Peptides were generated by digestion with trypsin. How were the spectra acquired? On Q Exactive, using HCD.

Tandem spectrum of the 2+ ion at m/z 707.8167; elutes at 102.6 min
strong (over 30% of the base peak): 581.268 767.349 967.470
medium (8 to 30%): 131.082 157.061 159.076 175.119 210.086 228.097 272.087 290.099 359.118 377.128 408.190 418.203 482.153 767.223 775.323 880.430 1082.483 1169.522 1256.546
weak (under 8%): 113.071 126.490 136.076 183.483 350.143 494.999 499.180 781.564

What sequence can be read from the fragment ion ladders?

Neutral mass 1413.619 Da (precursor m/z 707.8167, 2+).

Reading from the C-terminal end, the y series starts at water plus a proton (19.018):
y1 175.119: +156.101 = R
y(n) 418.203: +243.084 = a gap that could be D + Q, or E + N, or G + W
y(n) 581.268: +163.065 = Y
y(n) 767.349: +186.081 = W
y(n) 880.430: +113.081 = L/I
y(n) 967.470: +87.040 = S
y(n) 1082.483: +115.013 = D
y(n) 1169.522: +87.039 = S
y(n) 1256.546: +87.024 = S
End of the y ladder to MH+: 158.08 = a gap that could be A + S, or G + T

What the steps support is [gap 158.08]SSDSLWY[gap 243.084]R; they leave the rest open. L = Leu or Ile.

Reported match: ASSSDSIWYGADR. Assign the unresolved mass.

- AS: calculated 158.069, observed 158.08
- GAD: calculated 243.086, observed 243.084
Its calculated mass is 1413.616 Da, and the precursor gives 1413.619.

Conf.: 0.99
Fragment matches: 131.082 is a2; 136.076 is Y immonium; 159.076 is b2; 175.119 is y1; 228.097 is b3-H2O; 272.087 is int. SSD-H2O; 290.099 is int. SSD; 377.128 is int. SSSD; 418.203 is y4; 581.268 is y5; 767.349 is y6; 880.430 is y7; 967.470 is y8; 1082.483 is y9; 1169.522 is y10; 1256.546 is y11